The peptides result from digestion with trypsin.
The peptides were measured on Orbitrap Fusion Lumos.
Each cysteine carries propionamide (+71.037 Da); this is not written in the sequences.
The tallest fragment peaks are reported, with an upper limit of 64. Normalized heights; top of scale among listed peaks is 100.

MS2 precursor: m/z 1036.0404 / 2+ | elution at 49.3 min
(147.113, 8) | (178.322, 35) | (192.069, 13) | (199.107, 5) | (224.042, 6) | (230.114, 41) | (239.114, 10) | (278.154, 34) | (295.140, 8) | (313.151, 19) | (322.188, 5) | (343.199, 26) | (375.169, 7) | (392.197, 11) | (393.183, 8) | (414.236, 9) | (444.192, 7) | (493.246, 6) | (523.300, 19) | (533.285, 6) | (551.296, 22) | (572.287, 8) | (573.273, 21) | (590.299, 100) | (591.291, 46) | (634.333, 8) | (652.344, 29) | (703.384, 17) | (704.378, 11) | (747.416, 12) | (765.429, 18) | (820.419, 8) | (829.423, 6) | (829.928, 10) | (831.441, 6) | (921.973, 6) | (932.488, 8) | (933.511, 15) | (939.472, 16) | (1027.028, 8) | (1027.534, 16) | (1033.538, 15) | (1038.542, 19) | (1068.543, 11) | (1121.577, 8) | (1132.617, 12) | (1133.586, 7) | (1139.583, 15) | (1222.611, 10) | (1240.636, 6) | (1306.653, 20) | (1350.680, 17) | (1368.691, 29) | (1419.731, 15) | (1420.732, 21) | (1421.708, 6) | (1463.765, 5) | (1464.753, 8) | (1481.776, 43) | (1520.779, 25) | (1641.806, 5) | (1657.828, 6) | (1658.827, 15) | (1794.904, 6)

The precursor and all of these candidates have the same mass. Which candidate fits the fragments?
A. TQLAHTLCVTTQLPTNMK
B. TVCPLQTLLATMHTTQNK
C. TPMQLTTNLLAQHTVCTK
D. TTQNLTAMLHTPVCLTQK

Candidate A.

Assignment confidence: firm, 99%
Fragment assignments:
  147.113 y(1)
  199.107 internal PT
  230.114 b(2)
  239.114 internal HT
  278.154 y(2)
  295.140 internal PTN-H2O
  313.151 internal PTN
  322.188 internal LAH
  343.199 b(3)
  375.169 y(3)-NH3
  392.197 y(3)
  414.236 b(4)
  444.192 internal PTNM
  493.246 y(4)
  523.300 a(5)
  533.285 b(5)-H2O
  551.296 b(5)
  572.287 y(5)-H2O
  573.273 y(5)-NH3
  590.299 y(5)
  634.333 b(6)-H2O
  652.344 b(6)
  703.384 y(6)
  747.416 b(7)-H2O
  765.429 b(7)
  820.419 y(14)-H2O++
  829.423 y(14)++
  829.928 y(14)++ M+1
  831.441 y(7)
  932.488 y(8)
  939.472 b(8)
  1027.028 precursor-H2O++
  1027.534 precursor-NH3++
  1033.538 y(9)
  1038.542 b(9)
  1121.577 b(10)-H2O
  1132.617 y(10)
  1139.583 b(10)
  1222.611 b(11)-H2O
  1240.636 b(11)
  1306.653 y(11)
  1350.680 b(12)-H2O
  1368.691 b(12)
  1419.731 y(12)
  1420.732 y(12) M+1
  1463.765 b(13)-H2O
  1464.753 b(13)-NH3
  1481.776 b(13)
  1520.779 y(13)
  1657.828 y(14)